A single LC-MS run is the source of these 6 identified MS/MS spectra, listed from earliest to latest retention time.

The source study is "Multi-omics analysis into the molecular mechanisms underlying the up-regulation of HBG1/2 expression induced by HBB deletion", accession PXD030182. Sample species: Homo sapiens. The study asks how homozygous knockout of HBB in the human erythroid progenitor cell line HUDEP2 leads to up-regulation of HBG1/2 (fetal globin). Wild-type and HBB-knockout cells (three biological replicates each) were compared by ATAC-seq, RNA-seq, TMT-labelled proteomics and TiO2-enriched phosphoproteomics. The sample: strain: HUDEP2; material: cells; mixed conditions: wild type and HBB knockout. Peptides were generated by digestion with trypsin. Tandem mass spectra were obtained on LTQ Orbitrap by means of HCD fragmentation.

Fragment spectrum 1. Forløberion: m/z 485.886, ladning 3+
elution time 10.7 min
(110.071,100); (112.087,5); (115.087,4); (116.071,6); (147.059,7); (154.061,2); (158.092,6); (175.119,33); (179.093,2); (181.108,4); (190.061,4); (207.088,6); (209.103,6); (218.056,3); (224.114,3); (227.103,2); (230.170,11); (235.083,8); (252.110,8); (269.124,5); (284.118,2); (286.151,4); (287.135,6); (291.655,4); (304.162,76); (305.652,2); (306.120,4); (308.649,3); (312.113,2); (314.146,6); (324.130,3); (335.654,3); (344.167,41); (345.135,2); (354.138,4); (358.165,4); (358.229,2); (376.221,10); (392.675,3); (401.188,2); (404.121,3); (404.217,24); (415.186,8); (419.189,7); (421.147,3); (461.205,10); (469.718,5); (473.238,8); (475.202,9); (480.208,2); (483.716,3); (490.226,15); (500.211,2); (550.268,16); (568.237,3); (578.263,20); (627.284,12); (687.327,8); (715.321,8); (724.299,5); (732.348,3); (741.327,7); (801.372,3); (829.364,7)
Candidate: [+229.1629]-C[+71.0371]C[+71.0371]HNHADER (highly likely, 90%)
Precursor neutral mass: 1454.636 Da
Peaks accounted for: 175.119 y1 | 304.162 y2 | 419.189 y3 | 490.226 y4 | 627.284 y5 | 314.146 y5(2+) | 741.327 y6 | 404.217 b1 | 578.263 b2 | 715.321 b3 | 358.165 b3(2+) | 829.364 b4 | 415.186 b4(2+) | 483.716 b5(2+) | 158.092 y1-NH3 | 286.151 y2-H2O | 287.135 y2-NH3 | 724.299 y6-NH3 | 475.202 b5-NH3(2+) | 568.237 b7-NH3(2+) | 376.221 a1 | 550.268 a2 | 687.327 a3 | 801.372 a4 | 480.208 precursor-NH3(3+) | 181.108 HA-CO internal | 209.103 HA internal | 224.114 HN-CO internal | 252.110 HN internal | 284.118 C[+71.0371]H-CO internal | 312.113 C[+71.0371]H internal | 324.130 HAD internal | 110.071 immonium H | 112.087 immonium R-NH3 | 230.170 cleaved tag

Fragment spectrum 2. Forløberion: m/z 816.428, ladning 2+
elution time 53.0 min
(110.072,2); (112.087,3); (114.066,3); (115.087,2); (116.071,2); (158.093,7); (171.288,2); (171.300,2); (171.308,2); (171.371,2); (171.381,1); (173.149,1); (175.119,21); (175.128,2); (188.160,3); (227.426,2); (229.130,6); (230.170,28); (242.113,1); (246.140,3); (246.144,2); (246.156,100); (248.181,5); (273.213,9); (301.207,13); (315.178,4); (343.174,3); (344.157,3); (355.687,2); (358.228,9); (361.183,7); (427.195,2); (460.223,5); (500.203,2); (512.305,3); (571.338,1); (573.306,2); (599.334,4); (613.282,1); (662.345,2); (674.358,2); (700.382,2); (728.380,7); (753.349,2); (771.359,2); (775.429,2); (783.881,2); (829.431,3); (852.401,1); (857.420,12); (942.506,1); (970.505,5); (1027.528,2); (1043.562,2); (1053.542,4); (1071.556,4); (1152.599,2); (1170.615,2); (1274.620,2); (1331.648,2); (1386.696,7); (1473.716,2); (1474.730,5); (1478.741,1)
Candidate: (+229.16)-AGPGSEELTVTN(+0.98)AR (almost certain, 99%)
Chemical formula: C65[13C]4H115N18[15N]O26; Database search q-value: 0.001; Precursor neutral mass: 1630.841 Da
Peaks accounted for: 175.119 y1 | 246.156 y2 | 361.183 y3 | 662.345 y6 | 775.429 y7 | 1274.620 y12 | 1331.648 y13 | 301.207 b1 | 358.228 b2 | 512.305 b4 | 599.334 b5 | 728.380 b6 | 857.420 b7 | 970.505 b8 | 1071.556 b9 | 1170.615 b10 | 1386.696 b12 | 158.093 y1-NH3 | 229.130 y2-NH3 | 343.174 y3-H2O | 344.157 y3-NH3 | 1053.542 b9-H2O | 1152.599 b10-H2O | 273.213 a1 | 571.338 a5 | 700.382 a6 | 829.431 a7 | 942.506 a8 | 1043.562 a9 | 242.113 PGS internal | 613.282 PGSEEL internal | 112.087 immonium R-NH3 | 230.170 cleaved tag

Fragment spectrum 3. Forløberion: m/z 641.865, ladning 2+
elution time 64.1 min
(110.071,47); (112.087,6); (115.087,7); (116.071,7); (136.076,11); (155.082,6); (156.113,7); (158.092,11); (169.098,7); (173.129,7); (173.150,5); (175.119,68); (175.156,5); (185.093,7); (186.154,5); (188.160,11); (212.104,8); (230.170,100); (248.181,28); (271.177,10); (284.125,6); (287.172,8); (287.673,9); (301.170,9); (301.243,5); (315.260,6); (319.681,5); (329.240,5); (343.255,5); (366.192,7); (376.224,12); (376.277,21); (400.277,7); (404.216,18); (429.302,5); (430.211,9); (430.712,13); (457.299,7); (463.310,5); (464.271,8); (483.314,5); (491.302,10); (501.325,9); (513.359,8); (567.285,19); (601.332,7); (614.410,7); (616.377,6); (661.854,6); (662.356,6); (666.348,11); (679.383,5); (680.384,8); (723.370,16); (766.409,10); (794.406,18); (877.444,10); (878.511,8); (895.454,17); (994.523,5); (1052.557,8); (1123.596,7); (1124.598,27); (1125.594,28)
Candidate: [+229.1629]-C[+71.0371]YVGATVLR at M+1 (highly likely, 90%)
Precursor neutral mass: 1281.715 Da (M+1 peak)
Peaks accounted for: 175.119 y1 | 616.377 y6 | 878.511 y8 | 404.216 b1 | 567.285 b2 | 666.348 b3 | 723.370 b4 | 794.406 b5 | 895.454 b6 | 994.523 b7 | 158.092 y1-NH3 | 271.177 y2-NH3 | 877.444 b6-H2O | 376.224 a1 | 766.409 a5 | 112.087 immonium R-NH3 | 136.076 immonium Y | 230.170 cleaved tag

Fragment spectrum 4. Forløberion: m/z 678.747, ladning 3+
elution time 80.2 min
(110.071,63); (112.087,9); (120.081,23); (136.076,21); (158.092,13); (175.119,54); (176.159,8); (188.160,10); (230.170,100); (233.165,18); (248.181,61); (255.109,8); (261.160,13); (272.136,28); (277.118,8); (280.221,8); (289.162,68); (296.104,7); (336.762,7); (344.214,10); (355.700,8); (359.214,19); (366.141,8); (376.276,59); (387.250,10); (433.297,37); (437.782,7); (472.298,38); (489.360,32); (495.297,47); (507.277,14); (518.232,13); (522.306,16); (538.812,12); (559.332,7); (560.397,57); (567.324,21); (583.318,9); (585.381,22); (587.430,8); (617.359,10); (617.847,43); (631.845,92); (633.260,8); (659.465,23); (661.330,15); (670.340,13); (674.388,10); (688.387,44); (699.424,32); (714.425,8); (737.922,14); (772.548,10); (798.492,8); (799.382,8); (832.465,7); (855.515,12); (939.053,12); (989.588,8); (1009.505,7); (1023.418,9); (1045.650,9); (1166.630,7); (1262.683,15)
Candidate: [+229.1629]-K[+229.1629]LC[+71.0371]DSGELVAIK[+229.1629] (highly likely, 90%)
Precursor neutral mass: 2033.219 Da
Peaks accounted for: 376.276 y1 | 489.360 y2 | 560.397 y3 | 659.465 y4 | 772.548 y5 | 1045.650 y8 | 587.430 b1 | 437.782 b3(2+) | 989.588 b4 | 495.297 b4(2+) | 538.812 b5(2+) | 567.324 b6(2+) | 1262.683 b7 | 631.845 b7(2+) | 688.387 b8(2+) | 737.922 b9(2+) | 230.170 cleaved tag

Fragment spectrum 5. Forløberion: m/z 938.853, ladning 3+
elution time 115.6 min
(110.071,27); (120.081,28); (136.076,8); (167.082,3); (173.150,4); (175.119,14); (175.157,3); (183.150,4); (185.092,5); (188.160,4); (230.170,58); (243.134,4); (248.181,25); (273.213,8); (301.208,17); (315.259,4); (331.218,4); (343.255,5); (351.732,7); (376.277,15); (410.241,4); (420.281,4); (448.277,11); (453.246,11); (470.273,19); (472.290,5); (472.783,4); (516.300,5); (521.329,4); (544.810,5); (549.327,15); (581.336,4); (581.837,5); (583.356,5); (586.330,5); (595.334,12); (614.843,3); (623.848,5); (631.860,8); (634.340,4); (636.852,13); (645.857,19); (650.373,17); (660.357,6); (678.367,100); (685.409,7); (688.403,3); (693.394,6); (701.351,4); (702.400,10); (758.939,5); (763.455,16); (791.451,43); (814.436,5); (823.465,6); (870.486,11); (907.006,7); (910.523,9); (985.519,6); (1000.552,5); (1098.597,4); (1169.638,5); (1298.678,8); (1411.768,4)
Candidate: [+229.1629]-K[+229.1629]DGNASGTTLLEALDC[+71.0371]ILPPTR (highly likely, 90%)
Precursor neutral mass: 2813.537 Da
Peaks accounted for: 175.119 y1 | 470.273 y4 | 583.356 y5 | 870.486 y7 | 985.519 y8 | 1098.597 y9 | 1169.638 y10 | 1298.678 y11 | 1411.768 y12 | 351.732 b2(2+) | 472.783 b5(2+) | 516.300 b6(2+) | 544.810 b7(2+) | 595.334 b8(2+) | 645.857 b9(2+) | 702.400 b10(2+) | 758.939 b11(2+) | 823.465 b12(2+) | 453.246 y4-NH3 | 586.330 b8-H2O(2+) | 636.852 b9-H2O(2+) | 693.394 b10-H2O(2+) | 907.006 b14-NH3(2+) | 230.170 cleaved tag

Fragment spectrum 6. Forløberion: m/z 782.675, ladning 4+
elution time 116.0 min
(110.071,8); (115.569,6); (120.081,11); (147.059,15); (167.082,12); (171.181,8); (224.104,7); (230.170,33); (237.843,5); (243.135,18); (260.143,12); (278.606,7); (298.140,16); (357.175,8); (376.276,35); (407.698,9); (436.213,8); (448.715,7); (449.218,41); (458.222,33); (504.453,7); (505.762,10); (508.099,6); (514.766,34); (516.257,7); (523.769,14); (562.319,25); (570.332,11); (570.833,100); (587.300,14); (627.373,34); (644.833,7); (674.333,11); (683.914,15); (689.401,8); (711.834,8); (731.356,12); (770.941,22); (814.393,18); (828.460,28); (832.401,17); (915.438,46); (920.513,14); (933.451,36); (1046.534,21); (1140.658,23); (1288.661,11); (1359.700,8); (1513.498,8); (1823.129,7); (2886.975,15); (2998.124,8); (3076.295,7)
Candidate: [+229.1629]-DGNASGTTLLEALDC[+71.0371]ILPPTRPTDK[+229.1629] (highly likely, 90%)
Precursor neutral mass: 3126.671 Da
Peaks accounted for: 376.276 y1 | 689.401 y4 | 1140.658 y8 | 570.833 y8(2+) | 627.373 y9(2+) | 683.914 y10(2+) | 770.941 y11(2+) | 828.460 y12(2+) | 920.513 y14(2+) | 587.300 b4 | 674.333 b5 | 731.356 b6 | 832.401 b7 | 933.451 b8 | 1046.534 b9 | 1288.661 b11 | 1359.700 b12 | 562.319 y8-NH3(2+) | 814.393 b7-H2O | 915.438 b8-H2O | 243.135 LE internal | 230.170 cleaved tag